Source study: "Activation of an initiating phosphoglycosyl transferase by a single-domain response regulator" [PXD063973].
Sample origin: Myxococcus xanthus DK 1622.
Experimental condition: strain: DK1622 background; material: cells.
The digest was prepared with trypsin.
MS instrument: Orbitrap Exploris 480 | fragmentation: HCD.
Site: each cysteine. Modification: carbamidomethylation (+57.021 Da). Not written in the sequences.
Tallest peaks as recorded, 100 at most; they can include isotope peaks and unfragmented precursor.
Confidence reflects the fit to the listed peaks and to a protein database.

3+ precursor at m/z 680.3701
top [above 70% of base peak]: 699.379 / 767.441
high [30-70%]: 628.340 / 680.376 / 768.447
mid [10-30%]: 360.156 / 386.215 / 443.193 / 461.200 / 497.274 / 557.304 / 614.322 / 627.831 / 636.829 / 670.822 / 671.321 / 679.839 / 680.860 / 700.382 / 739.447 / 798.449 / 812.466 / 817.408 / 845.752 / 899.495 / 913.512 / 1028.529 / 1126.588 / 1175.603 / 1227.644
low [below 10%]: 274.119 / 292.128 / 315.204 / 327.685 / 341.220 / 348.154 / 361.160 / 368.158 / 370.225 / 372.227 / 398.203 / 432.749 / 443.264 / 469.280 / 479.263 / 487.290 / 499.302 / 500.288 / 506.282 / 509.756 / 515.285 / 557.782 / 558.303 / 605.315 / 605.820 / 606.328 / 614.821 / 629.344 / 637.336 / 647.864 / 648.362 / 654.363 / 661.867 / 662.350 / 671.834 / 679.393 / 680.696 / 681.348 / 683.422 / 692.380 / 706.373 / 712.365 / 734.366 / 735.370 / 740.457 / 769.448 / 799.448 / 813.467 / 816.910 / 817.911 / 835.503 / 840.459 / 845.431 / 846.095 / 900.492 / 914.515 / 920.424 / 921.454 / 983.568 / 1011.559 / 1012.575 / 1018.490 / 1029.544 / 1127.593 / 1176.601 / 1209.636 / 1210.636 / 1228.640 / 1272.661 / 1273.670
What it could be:
#1 LRTEGPLPFDTLAANAGAPK [0.99]
Precursor error: +1.8 ppm
Bond coverage: 13 of 19
Species: Myxococcus xanthus
Precursor neutral mass: 2038.088 Da
Identified fragments: 315.204 y3, 372.227 y4, 443.264 y5, 628.340 y7, 699.379 y8, 812.466 y9, 913.512 y10, 1028.529 y11, 1175.603 y12, 1272.661 y13, 636.829 y13^2, 500.288 b4, 557.304 b5, 654.363 b6, 327.685 b6^2, 767.441 b7, 432.749 b8^2, 1011.559 b9, 506.282 b9^2, 1126.588 b10, 1227.644 b11, 614.322 b11^2, 706.373 b13^2, 627.831 y13-H2O^2, 497.274 b9-H2O^2, 1209.636 b11-H2O, 605.315 b11-H2O^2, 661.867 b12-H2O^2, 662.350 b12-NH3^2, 739.447 a7, 983.568 a9, 360.156 int PFD, 461.200 int PFDT, 361.160 int PFD isotope, 558.303 b5 isotope, 605.820 b11-H2O^2 isotope, 614.821 b11^2 isotope, 629.344 y7 isotope, 637.336 y13^2 isotope, 700.382 y8 isotope, 768.447 b7 isotope, 769.448 b7 2nd isotope, 813.467 y9 isotope, 914.515 y10 isotope, 1127.593 b10 isotope, 1176.601 y12 isotope, 1210.636 b11-H2O isotope, 1228.640 b11 isotope, 1273.670 y13 isotope